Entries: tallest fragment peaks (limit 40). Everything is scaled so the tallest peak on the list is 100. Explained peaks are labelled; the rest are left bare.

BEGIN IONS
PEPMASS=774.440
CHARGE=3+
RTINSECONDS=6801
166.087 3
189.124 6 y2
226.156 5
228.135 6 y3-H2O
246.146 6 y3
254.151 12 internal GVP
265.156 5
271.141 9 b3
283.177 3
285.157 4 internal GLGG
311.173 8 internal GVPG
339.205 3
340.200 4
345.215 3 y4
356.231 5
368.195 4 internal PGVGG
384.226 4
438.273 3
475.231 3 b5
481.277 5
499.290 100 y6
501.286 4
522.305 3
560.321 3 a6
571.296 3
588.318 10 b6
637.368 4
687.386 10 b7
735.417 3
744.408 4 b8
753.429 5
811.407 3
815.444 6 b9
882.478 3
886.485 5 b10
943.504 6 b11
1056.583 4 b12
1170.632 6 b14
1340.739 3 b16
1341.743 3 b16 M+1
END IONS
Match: AAQFGLVGAAGLGGLGVGGLGVPGVGGL
Assignment confidence: confident
Other possibilities: none
Cleavages seen: 15 of 27
Protein match: Elastin (ELN, P15502)
Location: 698-725
Species: Homo sapiens
Residues the ladder does not order: A1-Q3, F4-G5, L15-G16, V17-V22, P23-G24, G27-L28

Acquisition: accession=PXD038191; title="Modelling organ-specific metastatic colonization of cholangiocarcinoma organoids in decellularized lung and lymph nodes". The sample was prepared from Homo sapiens. The sample: material: decellularized lung tissue. The digesting enzyme was trypsin. The mass spectrometer used was Orbitrap Fusion Lumos, with HCD as the fragmentation method.